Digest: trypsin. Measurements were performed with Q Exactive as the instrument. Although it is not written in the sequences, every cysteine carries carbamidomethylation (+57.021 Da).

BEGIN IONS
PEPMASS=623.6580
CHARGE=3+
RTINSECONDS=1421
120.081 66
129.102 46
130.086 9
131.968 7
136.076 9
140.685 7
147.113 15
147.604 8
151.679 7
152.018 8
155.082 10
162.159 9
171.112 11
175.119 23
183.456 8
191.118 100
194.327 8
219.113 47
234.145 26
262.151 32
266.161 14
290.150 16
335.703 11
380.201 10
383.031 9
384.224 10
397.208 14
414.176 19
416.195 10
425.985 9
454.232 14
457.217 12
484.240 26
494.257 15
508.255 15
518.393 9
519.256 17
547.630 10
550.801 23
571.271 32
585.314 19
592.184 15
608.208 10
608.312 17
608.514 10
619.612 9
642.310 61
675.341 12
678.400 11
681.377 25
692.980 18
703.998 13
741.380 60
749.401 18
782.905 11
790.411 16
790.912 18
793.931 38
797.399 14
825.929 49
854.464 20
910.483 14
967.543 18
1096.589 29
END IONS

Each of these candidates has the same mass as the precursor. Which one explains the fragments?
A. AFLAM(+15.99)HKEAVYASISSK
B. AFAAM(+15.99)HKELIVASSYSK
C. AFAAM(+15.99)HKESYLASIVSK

Final answer: B, AFAAM(+15.99)HKELIVASSYSK. Matched b and y ions per candidate: 6 for A, 16 for B and 9 for C.

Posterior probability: 99%
Peak identities: y(1) 147.113; y(2) 234.145; y(3) 397.208; y(4) 484.240; y(5) 571.271; y(6) 642.310; y(7) 741.380; y(8) 854.464; y(9) 967.543; y(10) 1096.589; y(12) 2+ 681.377; y(14) 2+ 790.411; y(15) 2+ 825.929; b(2) 219.113; b(3) 290.150; b(9) 2+ 508.255; y(1)-H2O 129.102; y(1)-NH3 130.086; y(15)-CH4SO 2+ 793.931; a(2) 191.118; int. VA 171.112; int. HK 266.161; imm F 120.081; imm Y 136.076; y(14) 2+ iso1 790.912